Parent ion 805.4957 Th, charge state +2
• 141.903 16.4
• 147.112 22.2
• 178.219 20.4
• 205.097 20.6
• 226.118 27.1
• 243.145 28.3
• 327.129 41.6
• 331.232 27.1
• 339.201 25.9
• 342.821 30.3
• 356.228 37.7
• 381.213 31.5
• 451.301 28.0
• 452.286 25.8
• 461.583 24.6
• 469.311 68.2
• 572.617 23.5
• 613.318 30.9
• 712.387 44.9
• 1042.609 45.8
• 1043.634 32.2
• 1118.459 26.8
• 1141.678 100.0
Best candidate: LNKIVAEIDALVLAK
Confidence: 90%
Explained intensity: 52%
Cleavages seen: 5 of 14
Protein: Cystathionine beta-synthase (Fjoh_1927, A5FIK4)
Position in protein: 19-33
Organism: Flavobacterium johnsoniae
Measured neutral mass: 1608.977 Da
Fragment assignments:
| m/z | ion |
|---|---|
| 1141.678 | y11 |
| 469.311 | b4 |
| 1042.609 | y10 |
| 356.228 | b3 |
| 243.145 | internal NK |
| 451.301 | b4-18 |
| 331.232 | y3 |
| 339.201 | b3-17 |
| 452.286 | b4-17 |
| 147.112 | y1 |

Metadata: Sample: Flavobacterium johnsoniae UW101. Experimental condition: strain: UW101; extract: SDS-PAGE gel bands, trypsin digest. Digestion enzyme: trypsin. MS/MS acquired on Orbitrap Fusion Lumos.